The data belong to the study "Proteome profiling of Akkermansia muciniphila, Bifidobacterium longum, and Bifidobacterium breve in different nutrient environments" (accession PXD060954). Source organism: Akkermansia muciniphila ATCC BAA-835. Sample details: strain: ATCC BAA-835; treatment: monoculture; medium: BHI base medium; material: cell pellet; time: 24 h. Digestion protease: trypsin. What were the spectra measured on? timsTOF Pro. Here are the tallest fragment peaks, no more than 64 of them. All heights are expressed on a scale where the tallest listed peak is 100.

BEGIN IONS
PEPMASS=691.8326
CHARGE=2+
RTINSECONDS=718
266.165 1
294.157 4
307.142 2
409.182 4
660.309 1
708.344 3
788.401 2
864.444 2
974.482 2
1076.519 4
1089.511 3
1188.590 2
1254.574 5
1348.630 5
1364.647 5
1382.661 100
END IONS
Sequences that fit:
1. GHVDWLRPDC[Carbamidomethyl]K: 99%
PTMs: carbamidomethylation on C10; Calculated monoisotopic mass: 1381.6561 Da; Precursor error: -3.9 ppm; Explained intensity: 87%; Bond coverage: 6 of 10; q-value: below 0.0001; From protein: S-adenosylmethionine synthase (metK, B2UR09); Neutral mass: 1381.651 Da
Identified fragments: 294.157: b3, 307.142: y2, 409.182: b4, 708.344: b6, 788.401: y6, 864.444: b7, 974.482: y7, 1076.519: b9, 1089.511: y8, 1382.661: parent